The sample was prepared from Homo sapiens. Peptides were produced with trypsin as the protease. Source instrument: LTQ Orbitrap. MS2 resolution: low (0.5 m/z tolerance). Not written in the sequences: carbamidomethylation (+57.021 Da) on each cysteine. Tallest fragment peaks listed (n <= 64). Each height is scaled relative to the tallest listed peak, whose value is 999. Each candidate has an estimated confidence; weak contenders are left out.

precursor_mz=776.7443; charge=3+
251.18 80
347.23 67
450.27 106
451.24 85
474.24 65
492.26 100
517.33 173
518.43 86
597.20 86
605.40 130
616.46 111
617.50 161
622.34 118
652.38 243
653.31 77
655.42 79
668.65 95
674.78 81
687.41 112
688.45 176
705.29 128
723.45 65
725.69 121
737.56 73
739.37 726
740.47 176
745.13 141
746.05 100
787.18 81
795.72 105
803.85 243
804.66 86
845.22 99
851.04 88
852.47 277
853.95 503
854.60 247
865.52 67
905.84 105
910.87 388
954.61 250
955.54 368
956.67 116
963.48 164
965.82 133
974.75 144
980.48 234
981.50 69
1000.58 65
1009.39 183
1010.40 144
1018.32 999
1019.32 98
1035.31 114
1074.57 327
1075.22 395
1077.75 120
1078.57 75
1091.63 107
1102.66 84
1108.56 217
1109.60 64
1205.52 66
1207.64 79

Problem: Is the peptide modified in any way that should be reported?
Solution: Yes, it is modified: carbamylation on the N-terminus.

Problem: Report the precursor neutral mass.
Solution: 2327.211 Da. Working: subtract the proton mass 1.00728 from the m/z, then multiply by 3.

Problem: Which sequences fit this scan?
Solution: (carb)-HLSQLTVGNKVQQLSSNFER [highly likely, 85%] or something unlisted [less likely, 15%]

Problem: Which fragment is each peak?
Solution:
y18++ 1018.32
y6+ 739.37
y15++ 853.95
y16++ 910.87
y19++ 1074.57
y7+ 852.47
y5+ 652.38
y8+ 980.48
y9+ 1108.56
y6+ iso1 740.47
y8-NH3+ 963.48
y17++ 974.75
y12++ 725.69
b19++ 1077.75
b5+ 622.34
b14++ 795.72
b4-NH3+ 492.26
y11++ 668.65
y3+ 451.24
b12++ 674.78
y10+ 1207.64
y5+ iso1 653.31
y8+ iso1 981.50
b6+ 723.45
y9+ iso1 1109.60

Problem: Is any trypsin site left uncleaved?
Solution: After K10; 1 in total.